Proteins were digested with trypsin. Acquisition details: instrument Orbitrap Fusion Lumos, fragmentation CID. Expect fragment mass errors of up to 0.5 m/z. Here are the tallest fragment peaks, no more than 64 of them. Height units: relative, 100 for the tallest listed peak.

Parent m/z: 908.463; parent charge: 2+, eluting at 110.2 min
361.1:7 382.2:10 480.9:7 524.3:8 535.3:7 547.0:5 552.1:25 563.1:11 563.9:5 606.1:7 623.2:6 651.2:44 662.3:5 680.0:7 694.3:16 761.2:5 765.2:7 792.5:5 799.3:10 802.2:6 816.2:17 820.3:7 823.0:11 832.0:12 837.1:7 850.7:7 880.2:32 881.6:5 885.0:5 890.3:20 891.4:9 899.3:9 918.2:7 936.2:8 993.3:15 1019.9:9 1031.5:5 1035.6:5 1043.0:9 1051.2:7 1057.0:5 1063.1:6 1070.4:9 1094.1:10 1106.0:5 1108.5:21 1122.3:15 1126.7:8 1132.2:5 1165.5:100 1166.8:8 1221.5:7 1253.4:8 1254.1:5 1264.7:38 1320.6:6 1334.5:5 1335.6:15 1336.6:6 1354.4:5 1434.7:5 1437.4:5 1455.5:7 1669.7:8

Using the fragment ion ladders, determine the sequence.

Precursor m/z 908.463, charge 2+, neutral mass 1814.911 Da.

y fragments, read from the C-terminus, starting with one water and one proton (19.018):
y ion 361.1: +342.1 = possibly C(+125.05) + N, or R + W
y ion 563.1: +202.0 = possibly A + M, or D + S, or T + T
y ion 694.3: +131.2 = M
y ion 765.2: +70.9 = A
y ion 880.2: +115.0 = D
y ion 993.3: +113.1 = L/I
y ion 1108.5: +115.2 = D
y ion 1165.5: +57.0 = G
y ion 1264.7: +99.2 = V
y ion 1335.6: +70.9 = A
y ion 1434.7: +99.1 = V
Interval from the last y ion to the full peptide (MH+): 381.2 = a gap (residues unknown)

b ladder, read from the N-terminal end, beginning with a proton (1.007):
b ion 382.2: +381.2 = a gap (residues unknown)
b ion 552.1: +169.9 = possibly A + V, or G + L/I
b ion 651.2: +99.1 = V
b ion 823.0: +171.8 = possibly A + T, or D + G
b ion 936.2: +113.2 = L/I
b ion 1051.2: +115.0 = D
b ion 1122.3: +71.1 = A
b ion 1253.4: +131.1 = M
b ion 1354.4: +101.0 = T
b ion 1455.5: +101.1 = T
b ion 1669.7: +214.2 = possibly D + V, or L/I + T
MH+ less water exceeds the last b ion by 128.2, corresponding to K/Q

From these steps alone: [381.2]VAVGDLDAMTT[214.2](K/Q). L = Leu or Ile.

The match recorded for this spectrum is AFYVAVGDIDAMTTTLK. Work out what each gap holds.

381.2 = AFY (calculated 381.169)
214.2 = TL (calculated 214.132)
Total: 1814.912 Da calculated, 1814.911 Da from the precursor.

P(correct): 99%
Assignments:
mz,ion
361.1,y(3)
563.1,y(5)
694.3,y(6)
765.2,y(7)
880.2,y(8)
993.3,y(9)
1108.5,y(10)
1165.5,y(11)
1264.7,y(12)
1335.6,y(13)
1434.7,y(14)
799.3,y(15)^2
382.2,b(3)
552.1,b(5)
651.2,b(6)
823.0,b(8)
936.2,b(9)
1051.2,b(10)
1122.3,b(11)
1253.4,b(12)
1354.4,b(13)
1455.5,b(14)
1669.7,b(16)
918.2,b(9)-18
1437.4,b(14)-18
524.3,a(5)
623.2,a(6)
899.3,p-18^2